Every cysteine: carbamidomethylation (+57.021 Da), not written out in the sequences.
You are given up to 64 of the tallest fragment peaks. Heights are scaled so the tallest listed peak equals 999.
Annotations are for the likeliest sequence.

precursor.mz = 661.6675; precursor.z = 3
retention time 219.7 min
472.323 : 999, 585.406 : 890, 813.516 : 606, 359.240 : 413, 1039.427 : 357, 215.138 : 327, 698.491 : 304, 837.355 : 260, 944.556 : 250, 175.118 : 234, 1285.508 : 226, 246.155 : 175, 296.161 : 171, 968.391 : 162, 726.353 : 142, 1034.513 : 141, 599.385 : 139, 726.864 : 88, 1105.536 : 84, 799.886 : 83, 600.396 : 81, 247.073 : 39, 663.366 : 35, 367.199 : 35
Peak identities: y1 = 175.118; y2 = 246.155; y3 = 359.240; y4 = 472.323; y5 = 585.406; y6 = 698.491; y7 = 813.516; y8 = 944.556; b7 = 837.355; b8 = 968.391; b9 = 1039.427; b11 = 1285.508; internal DM = 247.073
Peptide: KFGCQTDMAMDLLILAR
Certainty: 99%
Chemical formula: C85H143N23O25S3 | Calculated mass: 1981.9788 Da | Precursor mass error: +1.0 ppm | Share of listed intensity explained: 79% | Bonds covered: 10 of 16 | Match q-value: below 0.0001 | Order not shown by the fragments: K1-D7

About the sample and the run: This one is from Pseudomonas putida KT2440. Recorded for this sample: strain: PaW85 (KT2440 isogenic); material: whole cells; genotype: truA deletion; medium: M9 glucose + casamino acids; time: mid-log phase. Protein cleavage by trypsin. For these measurements the instrument was LTQ Orbitrap XL.